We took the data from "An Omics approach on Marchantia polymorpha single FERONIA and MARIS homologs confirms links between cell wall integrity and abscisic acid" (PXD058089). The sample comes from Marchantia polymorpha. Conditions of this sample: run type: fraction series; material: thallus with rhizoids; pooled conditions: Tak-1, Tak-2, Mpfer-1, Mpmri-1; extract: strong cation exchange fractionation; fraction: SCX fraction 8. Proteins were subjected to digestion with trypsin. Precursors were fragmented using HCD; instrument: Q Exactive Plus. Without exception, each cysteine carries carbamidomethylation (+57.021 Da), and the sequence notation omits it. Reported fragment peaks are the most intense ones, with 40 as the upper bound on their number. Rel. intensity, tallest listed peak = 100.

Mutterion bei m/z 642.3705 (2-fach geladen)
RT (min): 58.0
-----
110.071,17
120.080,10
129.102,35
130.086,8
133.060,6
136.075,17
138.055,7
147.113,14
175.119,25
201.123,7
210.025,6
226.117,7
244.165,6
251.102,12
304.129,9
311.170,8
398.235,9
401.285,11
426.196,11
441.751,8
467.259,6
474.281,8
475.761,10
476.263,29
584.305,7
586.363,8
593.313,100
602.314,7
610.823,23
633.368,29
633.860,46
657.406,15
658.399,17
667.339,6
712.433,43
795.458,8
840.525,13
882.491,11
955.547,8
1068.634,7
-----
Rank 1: QSIDKPVDILR, probability 99%
Modified residues: none
Formula: C56H98N16O18
Calculated monoisotopic mass: 1282.7245 Da
Share of listed intensity explained: 32%
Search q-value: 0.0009
Protein match: COR domain-containing protein (Mp_1g27080, A0AAF6AUR5)
Position in protein: 1278-1288
Protein's organism: Marchantia polymorpha
Fragment annotation:
175.119,y1
401.285,y3
712.433,y6
840.525,y7
955.547,y8
1068.634,y9
311.170,b3-H2O
426.196,b4-H2O
633.368,p-H2O 2+
633.860,p-NH3 2+